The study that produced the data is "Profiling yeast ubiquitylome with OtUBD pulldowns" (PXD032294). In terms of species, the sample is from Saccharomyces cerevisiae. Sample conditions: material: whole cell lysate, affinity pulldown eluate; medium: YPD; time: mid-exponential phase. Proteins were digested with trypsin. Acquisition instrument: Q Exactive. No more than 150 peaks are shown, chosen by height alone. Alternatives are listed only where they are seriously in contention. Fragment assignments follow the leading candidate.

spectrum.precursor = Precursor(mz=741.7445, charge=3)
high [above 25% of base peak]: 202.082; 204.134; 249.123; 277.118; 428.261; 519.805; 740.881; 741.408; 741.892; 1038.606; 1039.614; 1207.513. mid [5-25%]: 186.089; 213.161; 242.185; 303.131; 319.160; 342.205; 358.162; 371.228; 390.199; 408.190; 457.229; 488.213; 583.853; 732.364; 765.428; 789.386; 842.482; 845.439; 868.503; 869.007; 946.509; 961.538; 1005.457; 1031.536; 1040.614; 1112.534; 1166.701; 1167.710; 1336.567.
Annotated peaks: y4 = 428.261; y7^2+ +NAK = 371.228; y8 +T = 842.482; y10 +PV = 1038.606; y10^2+ = 519.805; y11 +K = 1166.701; y11^2+ = 583.853; y16^2+ = 868.503; b2 +SN = 202.082; b3 +T = 303.131; b5 +NA = 488.213; internal-EIV = 342.205; internal-DEI = 358.162; internal-DEIV = 457.229; y16^2+ M+1 = 869.007; y10 M+1 = 1039.614; y10 M+2 = 1040.614; y11 M+1 = 1167.710
Shortlist:
1. SNTNADEIVIKPVTNAKPVGR 90%
Mods: none
Chemical formula: C95H163N29O32
Theoretical neutral mass: 2222.2019 Da
Explained intensity: 43%
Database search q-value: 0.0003
Organism: Saccharomyces cerevisiae
Measured neutral mass: 2222.212 Da